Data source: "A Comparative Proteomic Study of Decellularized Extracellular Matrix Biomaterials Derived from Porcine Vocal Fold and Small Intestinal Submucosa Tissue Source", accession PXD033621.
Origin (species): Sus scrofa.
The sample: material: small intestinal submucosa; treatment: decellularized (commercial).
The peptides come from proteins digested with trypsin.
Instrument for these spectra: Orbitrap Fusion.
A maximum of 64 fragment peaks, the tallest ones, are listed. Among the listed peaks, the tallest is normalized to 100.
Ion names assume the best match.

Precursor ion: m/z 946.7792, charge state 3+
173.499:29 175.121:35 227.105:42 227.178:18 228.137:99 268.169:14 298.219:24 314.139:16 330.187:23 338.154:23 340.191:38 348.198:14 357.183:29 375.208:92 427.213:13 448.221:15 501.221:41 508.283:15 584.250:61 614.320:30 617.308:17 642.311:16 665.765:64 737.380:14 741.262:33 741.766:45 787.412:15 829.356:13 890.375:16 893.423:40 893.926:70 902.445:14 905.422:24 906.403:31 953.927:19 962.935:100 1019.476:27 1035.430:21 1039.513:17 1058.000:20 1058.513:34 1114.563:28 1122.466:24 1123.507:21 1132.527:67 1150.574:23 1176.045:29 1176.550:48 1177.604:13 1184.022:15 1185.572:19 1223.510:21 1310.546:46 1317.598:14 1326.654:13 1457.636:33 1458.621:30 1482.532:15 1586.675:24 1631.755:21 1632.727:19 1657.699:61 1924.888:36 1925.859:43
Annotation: 175.121 (y1) | 228.137 (b2) | 268.169 (internal PAV) | 314.139 (internal SPE) | 330.187 (internal FLS-H2O) | 340.191 (internal PEL) | 348.198 (internal FLS) | 375.208 (b3) | 448.221 (y4) | 508.283 (internal PELPA) | 642.311 (y6) | 829.356 (y15++) | 953.927 (y18-H2O++) | 962.935 (y18++) | 1019.476 (y19++) | 1035.430 (y9) | 1122.466 (y10) | 1132.527 (y21++) | 1176.045 (y22++) | 1176.550 (y22++ isotope) | 1223.510 (y11) | 1310.546 (y12) | 1657.699 (y15)
ID: LNFLSPELPAVAEFSTSETM(diox)GHSADR 0.90
Precursor error: -0.7 ppm; Bonds covered: 14 of 25; Measured neutral mass: 2837.316 Da; Order not shown by the fragments: L1-N2, P6-E7, P9-V11, A12-F14, E18-M20, G21-H22, S23-D25